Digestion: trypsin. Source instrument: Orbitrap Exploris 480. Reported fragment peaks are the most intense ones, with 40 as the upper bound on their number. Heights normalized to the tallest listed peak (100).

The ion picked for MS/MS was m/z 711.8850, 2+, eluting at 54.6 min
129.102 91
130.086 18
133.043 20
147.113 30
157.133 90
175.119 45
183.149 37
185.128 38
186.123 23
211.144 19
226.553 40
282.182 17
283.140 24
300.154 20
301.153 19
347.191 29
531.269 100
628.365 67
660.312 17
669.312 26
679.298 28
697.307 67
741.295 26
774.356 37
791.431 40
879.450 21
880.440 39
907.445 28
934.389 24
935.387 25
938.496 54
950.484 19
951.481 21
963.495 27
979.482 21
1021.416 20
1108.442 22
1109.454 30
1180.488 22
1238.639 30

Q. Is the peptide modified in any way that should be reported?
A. No, nothing to report.

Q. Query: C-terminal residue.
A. Residue: lysine (K).

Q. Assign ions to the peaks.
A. y1 +K (147.113); y3 +AE (347.191); y6 +PAL (628.365); y7 +Y (791.431); y8 +F (938.496); y11 +DGK (1238.639); b2 +AI (185.128); b3 +D (300.154); b9 (963.495); y1-H2O (129.102); y1-NH3 (130.086); a2 (157.133); internal PAL (282.182)

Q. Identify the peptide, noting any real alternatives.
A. AIDGKFYPALAEK
Match confidence: secure, 99%

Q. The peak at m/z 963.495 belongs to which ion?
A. The ion b9 gives the peak at m/z 963.495; it corresponds to the first 9 residues (AIDGKFYPA), charge 1+.